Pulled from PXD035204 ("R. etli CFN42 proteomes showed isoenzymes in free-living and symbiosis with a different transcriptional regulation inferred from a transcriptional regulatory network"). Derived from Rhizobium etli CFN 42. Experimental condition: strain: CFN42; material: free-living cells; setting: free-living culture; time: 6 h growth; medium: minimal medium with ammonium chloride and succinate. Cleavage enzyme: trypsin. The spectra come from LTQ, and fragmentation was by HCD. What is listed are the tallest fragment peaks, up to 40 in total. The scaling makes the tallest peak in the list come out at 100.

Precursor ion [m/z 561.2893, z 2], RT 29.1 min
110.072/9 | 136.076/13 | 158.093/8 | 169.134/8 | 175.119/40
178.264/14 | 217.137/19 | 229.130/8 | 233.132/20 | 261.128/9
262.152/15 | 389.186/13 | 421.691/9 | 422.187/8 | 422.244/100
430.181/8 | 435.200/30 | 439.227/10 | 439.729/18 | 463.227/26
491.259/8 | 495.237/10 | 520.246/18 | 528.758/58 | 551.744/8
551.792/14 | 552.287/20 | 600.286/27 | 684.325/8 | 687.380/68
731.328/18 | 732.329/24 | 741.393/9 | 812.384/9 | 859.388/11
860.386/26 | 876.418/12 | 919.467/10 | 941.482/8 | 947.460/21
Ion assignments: 175.119: y1; 491.259: y5; 687.380: y7; 422.244: y8(2+); 435.200: b3; 876.418: b8; 947.460: b9; 158.093: y1-17; 229.130: y2-17; 941.482: y9-17; 919.467: a9; 552.287: parent-18(2+); 136.076: imm. Y
Best candidate: YDRPVSSAAR, probability 99%
Modified residues: none | Chemical formula: C47H76N16O16 | Monoisotopic mass: 1120.5625 Da | Precursor mass error: +1.4 ppm | Explained intensity: 45% | Bond coverage: 5 of 9 | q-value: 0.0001 | Protein match: Hypothetical conserved protein (RHE_CH01007, Q2KBG8) | Position in protein: 5-14 | Order taken from the database: Y1-D2, P4-V5, S6-A8
Looks chimeric with: M(ox)LQMHSNSR/2 at m/z 560.26, with 261.128: b2; 262.152: y2; 389.186: b3; 463.227: y4; 600.286: y5; 731.328: y6; 859.388: y7